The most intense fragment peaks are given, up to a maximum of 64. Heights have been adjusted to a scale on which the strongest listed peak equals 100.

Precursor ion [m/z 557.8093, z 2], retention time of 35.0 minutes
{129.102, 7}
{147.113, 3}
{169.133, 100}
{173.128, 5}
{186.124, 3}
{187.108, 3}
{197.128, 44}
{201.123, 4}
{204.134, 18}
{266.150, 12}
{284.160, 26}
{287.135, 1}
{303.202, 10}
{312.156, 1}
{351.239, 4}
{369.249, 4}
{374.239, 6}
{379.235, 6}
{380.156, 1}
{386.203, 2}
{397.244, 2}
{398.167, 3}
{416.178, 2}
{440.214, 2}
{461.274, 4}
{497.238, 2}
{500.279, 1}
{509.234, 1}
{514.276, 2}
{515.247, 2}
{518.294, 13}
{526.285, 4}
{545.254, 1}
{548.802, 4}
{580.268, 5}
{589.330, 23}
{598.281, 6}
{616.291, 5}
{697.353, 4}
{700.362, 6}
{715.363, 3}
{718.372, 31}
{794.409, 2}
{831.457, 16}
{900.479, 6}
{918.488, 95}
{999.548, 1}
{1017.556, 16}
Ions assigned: 129.102 -> y1-H2O | 147.113 -> y1 | 169.133 -> a2 | 173.128 -> int(SI-CO) | 186.124 -> y2-H2O | 187.108 -> y2-NH3 | 197.128 -> b2 | 201.123 -> int(SI) | 204.134 -> y2 | 266.150 -> b3-H2O | 284.160 -> b3 | 287.135 -> int(AGSA) | 303.202 -> y3 | 369.249 -> a4 | 374.239 -> y4 | 379.235 -> b4-H2O | 397.244 -> b4 | 461.274 -> y5 | 500.279 -> y6-H2O | 518.294 -> y6 | 526.285 -> b5 | 548.802 -> precursor-H2O²⁺ | 589.330 -> y7 | 700.362 -> y8-H2O | 718.372 -> y8 | 794.409 -> b9-H2O | 831.457 -> y9 | 900.479 -> y10-H2O | 918.488 -> y10 | 999.548 -> y11-H2O | 1017.556 -> y11
Possible identities:
1. PVSIEAGSAVGK: 0.99
Bond coverage: 11 of 11 | Protein's organism: Homo sapiens | Neutral mass: 1113.604 Da | Residues the ladder does not order: none

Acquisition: The sample under study is from Homo sapiens. Ions fragmented via HCD.